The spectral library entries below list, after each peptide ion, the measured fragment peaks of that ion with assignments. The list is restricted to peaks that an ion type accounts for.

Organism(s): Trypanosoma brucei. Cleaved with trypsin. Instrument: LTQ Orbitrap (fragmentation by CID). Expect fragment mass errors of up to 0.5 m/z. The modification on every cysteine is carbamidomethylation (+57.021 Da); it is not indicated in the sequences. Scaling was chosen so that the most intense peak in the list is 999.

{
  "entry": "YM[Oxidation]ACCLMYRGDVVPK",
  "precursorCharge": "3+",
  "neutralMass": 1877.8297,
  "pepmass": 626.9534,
  "ms2": [[244.27,51,"y_2"],[311.12,39,"b_2"],[382.15,30,"b_3"],[540.40,21,"y_5-17"],[572.65,136,"y_14^3"],[614.26,20,"y_6"],[669.53,32,"y_11^2"],[719.31,30,"b_11^2"],[749.53,171,"y_12^2"],[785.15,999,"y_13^2"],[818.36,23,"b_13^2"]]
}
Estimated probability: 99%

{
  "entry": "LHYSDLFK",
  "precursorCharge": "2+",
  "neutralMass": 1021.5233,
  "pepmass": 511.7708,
  "ms2": [[223.16,46,"a_2"],[234.16,163,"b_2-17"],[251.18,618,"b_2"],[396.24,20,"b_3-18"],[407.27,136,"y_3"],[408.35,22,"y_3 13C"],[414.20,121,"b_3"],[415.30,26,"b_3 13C"],[455.35,799,"y_7^2"],[502.63,204,"prec-18^2"],[598.32,48,"b_5-18"],[609.30,123,"y_5"],[610.30,48,"y_5 13C"],[616.28,104,"b_5"],[617.24,17,"b_5 13C"],[729.30,46,"b_6"],[772.41,999,"y_6"],[773.40,375,"y_6 13C"],[876.34,74,"b_7"],[877.40,27,"b_7 13C"]]
}
Estimated probability: 99%

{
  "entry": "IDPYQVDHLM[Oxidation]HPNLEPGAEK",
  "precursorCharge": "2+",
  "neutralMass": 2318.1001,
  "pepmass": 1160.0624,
  "ms2": [[501.33,69,"y_5"],[831.30,43,"b_7"],[832.45,13,"b_7 13C"],[852.08,46,"y_15^2"],[950.25,25,"b_8-18"],[954.66,102,"y_9"],[955.51,27,"y_9 13C"],[1037.24,314,"y_18-18^2"],[1046.23,999,"y_18^2"],[1087.34,98,"b_19^2"],[1365.79,28,"b_11"],[1488.52,75,"y_13"],[1489.67,24,"y_13 13C"],[1818.72,112,"b_15"],[1819.73,92,"b_15 13C"]]
}
Estimated probability: 99%

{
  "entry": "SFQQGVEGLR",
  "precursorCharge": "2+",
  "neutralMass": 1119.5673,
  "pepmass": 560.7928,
  "ms2": [[175.19,86,"y_1"],[207.20,145,"a_2"],[235.11,114,"b_2"],[288.28,51,"y_2"],[345.25,513,"y_3"],[363.21,74,"b_3"],[434.82,445,"y_8-18^2"],[443.90,999,"y_8^2"],[456.24,43,"y_4-18"],[474.30,704,"y_4"],[475.37,82,"y_4 13C"],[491.33,145,"b_4"],[492.25,23,"b_4 13C"],[517.26,36,"y_9^2"],[551.67,190,"prec-18^2"],[612.34,46,"y_6-18"],[630.39,913,"y_6"],[631.47,132,"y_6 13C"],[647.30,186,"b_6"],[648.26,24,"b_6 13C"],[741.48,114,"y_7-17"],[742.50,28,"y_7-17 13C"],[758.46,855,"y_7"],[759.46,164,"y_7 13C"],[776.27,188,"b_7"],[777.32,28,"b_7 13C"],[833.32,37,"b_8"],[869.46,123,"y_8-17"],[870.34,52,"y_8-17 13C"],[886.55,399,"y_8"],[887.53,29,"y_8 13C"],[928.50,42,"b_9-18"]]
}
Estimated probability: 99%

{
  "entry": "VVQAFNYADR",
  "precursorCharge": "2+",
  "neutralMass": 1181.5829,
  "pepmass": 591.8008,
  "ms2": [[199.16,79,"b_2"],[290.04,113,"y_2"],[327.27,180,"b_3"],[361.24,134,"y_3"],[398.21,211,"b_4"],[492.84,696,"y_8^2"],[524.37,199,"y_4"],[545.26,305,"b_5"],[546.40,111,"b_5 13C"],[582.64,999,"prec-18^2"],[638.41,543,"y_5"],[639.47,182,"y_5 13C"],[785.39,626,"y_6"],[786.32,174,"y_6 13C"],[856.39,951,"y_7"],[857.32,94,"y_7 13C"],[893.39,120,"b_8"],[967.35,79,"y_8-17"],[984.42,563,"y_8"],[985.54,90,"y_8 13C"]]
}
Estimated probability: 99%

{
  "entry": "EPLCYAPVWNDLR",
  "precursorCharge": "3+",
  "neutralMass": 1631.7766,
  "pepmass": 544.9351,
  "ms2": [[288.09,184,"y_2"],[352.32,999,"y_5^2"],[403.30,187,"y_3"],[416.00,309,"b_7^2"],[450.37,685,"y_7^2"],[465.62,482,"b_8^2"],[485.57,310,"y_8^2"],[500.18,116,"b_4"],[517.19,696,"y_4"],[663.27,157,"b_5"],[703.33,931,"y_5"],[734.20,524,"b_6"],[899.50,243,"y_7"],[930.33,692,"b_8"]]
}
Estimated probability: 99%